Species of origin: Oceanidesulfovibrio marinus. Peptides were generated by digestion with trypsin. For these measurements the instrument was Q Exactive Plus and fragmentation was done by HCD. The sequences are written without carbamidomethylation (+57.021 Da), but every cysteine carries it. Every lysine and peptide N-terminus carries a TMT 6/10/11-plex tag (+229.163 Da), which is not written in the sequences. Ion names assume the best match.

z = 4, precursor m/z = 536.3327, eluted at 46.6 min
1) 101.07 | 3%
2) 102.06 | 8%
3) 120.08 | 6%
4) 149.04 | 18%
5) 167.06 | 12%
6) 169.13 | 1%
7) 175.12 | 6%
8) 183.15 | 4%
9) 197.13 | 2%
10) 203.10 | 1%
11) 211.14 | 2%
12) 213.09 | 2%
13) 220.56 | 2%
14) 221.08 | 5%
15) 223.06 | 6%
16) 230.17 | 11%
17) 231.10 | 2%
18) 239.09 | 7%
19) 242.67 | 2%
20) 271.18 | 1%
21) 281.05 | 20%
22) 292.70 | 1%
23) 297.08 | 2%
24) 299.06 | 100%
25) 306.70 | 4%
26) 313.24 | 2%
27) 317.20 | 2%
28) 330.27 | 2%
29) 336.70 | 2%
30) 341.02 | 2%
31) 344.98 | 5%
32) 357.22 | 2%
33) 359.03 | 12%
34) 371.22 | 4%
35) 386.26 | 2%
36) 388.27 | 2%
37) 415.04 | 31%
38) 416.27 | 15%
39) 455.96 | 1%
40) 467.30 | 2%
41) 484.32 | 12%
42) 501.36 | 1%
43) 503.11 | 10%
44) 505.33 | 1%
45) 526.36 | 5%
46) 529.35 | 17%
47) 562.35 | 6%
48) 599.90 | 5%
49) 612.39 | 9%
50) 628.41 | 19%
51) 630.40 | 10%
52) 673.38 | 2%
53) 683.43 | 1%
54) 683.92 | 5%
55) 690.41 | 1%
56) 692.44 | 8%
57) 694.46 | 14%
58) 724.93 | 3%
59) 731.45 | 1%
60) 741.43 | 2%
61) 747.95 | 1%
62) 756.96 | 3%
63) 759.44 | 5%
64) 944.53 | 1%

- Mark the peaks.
  175.12 is y1, 484.32 is y4, 242.67 is y4^2, 694.46 is y6, 526.36 is y7^2, 599.90 is y8^2, 628.41 is y9^2, 692.44 is y10^2, 756.96 is y11^2, 317.20 is b1, 416.27 is b2, 529.35 is b3, 630.40 is b4, 759.44 is b5, 944.53 is b7, 724.93 is b9^2, 271.18 is y2-NH3, 467.30 is y4-NH3, 683.92 is y10-NH3^2, 747.95 is y11-H2O^2, 612.39 is b4-H2O, 741.43 is b5-H2O, 388.27 is a2, 501.36 is a3, 731.45 is a5, 562.35 is int GFK, 690.41 is int QGFK, 101.07 is imm. Q, 102.06 is imm. E, 120.08 is imm. F, 230.17 is cleaved tag

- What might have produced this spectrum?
  SVLTEQGFKPIPVLR [very strong]

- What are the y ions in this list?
  y1, y4, y6, y7, y8, y9, y10 and y11.

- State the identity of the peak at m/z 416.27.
  m/z: 416.27 | Ion: b2 | Description: the first 2 residues (SV), charge 1+